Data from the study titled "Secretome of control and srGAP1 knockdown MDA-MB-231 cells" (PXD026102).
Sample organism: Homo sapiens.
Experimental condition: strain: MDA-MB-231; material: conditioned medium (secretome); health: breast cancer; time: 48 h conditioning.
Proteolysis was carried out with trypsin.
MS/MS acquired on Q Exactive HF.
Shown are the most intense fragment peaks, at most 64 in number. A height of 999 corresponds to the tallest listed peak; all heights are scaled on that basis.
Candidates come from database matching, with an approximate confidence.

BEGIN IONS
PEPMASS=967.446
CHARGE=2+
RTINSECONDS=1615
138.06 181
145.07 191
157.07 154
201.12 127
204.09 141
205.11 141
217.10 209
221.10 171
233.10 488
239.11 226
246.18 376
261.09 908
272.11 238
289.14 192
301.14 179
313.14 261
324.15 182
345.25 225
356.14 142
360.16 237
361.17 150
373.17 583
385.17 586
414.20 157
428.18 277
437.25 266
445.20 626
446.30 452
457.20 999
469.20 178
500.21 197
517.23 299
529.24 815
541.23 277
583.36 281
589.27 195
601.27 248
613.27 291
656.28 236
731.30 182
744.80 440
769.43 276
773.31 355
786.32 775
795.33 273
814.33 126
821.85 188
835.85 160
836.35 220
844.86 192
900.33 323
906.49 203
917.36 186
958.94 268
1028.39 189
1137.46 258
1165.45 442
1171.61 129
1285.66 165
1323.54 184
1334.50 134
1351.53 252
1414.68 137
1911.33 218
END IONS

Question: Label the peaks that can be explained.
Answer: 201.12 (TV internal), 221.10 (HT-H2O internal), 233.10 (a2), 239.11 (HT internal), 246.18 (y2), 261.09 (b2), 324.15 (HW internal), 345.25 (y3), 360.16 (b3), 437.25 (HTVV internal), 446.30 (y4), 583.36 (y5), 589.27 (HQHW internal), 744.80 (b11++), 769.43 (y6), 786.32 (b12-H2O++), 795.33 (b12++), 835.85 (b13-H2O++), 836.35 (b13-NH3++), 844.86 (b13++), 900.33 (b7), 906.49 (y7), 958.94 (precursor-NH3++), 1028.39 (b8), 1137.46 (a9), 1165.45 (b9), 1171.61 (y9), 1285.66 (y10), 1323.54 (a10), 1334.50 (b10-NH3), 1351.53 (b10), 1414.68 (y11)

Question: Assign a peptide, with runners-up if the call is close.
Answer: MEVC(cam)ENHQHWHTVVK, very high, 99%

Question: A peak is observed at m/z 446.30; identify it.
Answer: The identity of the m/z 446.30 peak is y4: the last 4 residues (TVVK), charge 1+.

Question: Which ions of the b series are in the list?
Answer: b2, b3, b7, b8, b9, b10, b11, b12 and b13.